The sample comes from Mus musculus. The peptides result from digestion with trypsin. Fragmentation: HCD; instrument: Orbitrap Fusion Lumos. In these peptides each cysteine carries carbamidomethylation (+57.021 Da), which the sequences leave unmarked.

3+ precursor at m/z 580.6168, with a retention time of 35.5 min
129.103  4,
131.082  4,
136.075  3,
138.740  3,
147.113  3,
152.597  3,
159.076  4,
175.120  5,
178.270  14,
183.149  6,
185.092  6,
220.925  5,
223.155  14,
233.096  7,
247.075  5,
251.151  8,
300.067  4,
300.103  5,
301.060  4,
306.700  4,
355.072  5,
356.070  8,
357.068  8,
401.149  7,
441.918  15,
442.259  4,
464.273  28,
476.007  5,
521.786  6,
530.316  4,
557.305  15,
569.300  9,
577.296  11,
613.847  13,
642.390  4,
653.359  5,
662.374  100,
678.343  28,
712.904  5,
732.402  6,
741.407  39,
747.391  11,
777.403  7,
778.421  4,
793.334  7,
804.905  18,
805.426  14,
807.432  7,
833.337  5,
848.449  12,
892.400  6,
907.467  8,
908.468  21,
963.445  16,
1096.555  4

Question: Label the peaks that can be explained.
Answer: 147.113 is y1 +K, 577.296 is y6, 678.343 is y7 +T, 848.449 is y9 +AV, 747.391 is y14++, 804.905 is y15++ +D, 247.075 is b2 +MD, 793.334 is b6, 892.400 is b7 +V, 963.445 is b8 +A, 129.103 is y1-H2O

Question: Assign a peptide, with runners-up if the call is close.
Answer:
1. MDENRFVAVTSSNAAK (prob. 0.99)